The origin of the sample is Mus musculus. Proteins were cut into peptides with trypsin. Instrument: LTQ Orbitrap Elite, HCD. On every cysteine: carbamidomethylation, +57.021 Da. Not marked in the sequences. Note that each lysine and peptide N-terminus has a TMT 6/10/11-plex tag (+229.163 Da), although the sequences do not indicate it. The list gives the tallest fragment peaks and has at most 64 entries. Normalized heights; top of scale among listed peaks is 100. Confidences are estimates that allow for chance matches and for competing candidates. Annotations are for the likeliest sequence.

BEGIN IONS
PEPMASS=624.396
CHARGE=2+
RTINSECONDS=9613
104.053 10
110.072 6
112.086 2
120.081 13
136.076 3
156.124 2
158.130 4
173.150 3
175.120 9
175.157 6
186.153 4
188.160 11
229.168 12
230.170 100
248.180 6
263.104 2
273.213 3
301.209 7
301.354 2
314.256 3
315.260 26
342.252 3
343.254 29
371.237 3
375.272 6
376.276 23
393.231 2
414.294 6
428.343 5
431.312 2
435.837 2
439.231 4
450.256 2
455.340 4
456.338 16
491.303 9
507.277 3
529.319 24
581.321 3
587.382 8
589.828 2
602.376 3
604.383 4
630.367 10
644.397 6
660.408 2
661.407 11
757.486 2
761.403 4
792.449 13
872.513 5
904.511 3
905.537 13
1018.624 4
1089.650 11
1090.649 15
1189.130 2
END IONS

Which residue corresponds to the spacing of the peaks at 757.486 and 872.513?
Between the peaks lies a gap of 115.027, matching aspartate (D), for which the residue mass is 115.027.

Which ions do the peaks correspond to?
376.276 y1+
491.303 y2+
604.383 y3+
661.407 y4+
792.449 y5+
905.537 y6+
343.254 b1+
456.338 b2+
587.382 b3+
644.397 b4+
757.486 b5+
872.513 b6+
315.260 a1+
428.343 a2+
104.053 Imm-M
230.170 intact tag

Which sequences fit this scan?
1) IIMGLDK (prob. 0.99)

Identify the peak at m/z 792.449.
Peak m/z 792.449 -> y5+: the last 5 residues (MGLDK), charge 1+.

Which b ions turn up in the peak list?
b1, b2, b3, b4, b5 and b6.

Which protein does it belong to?
Nuclear cap-binding protein subunit 2 (Ncbp2, Q9CQ49), residues 69 to 75.

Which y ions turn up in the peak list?
y1, y2, y3, y4, y5 and y6.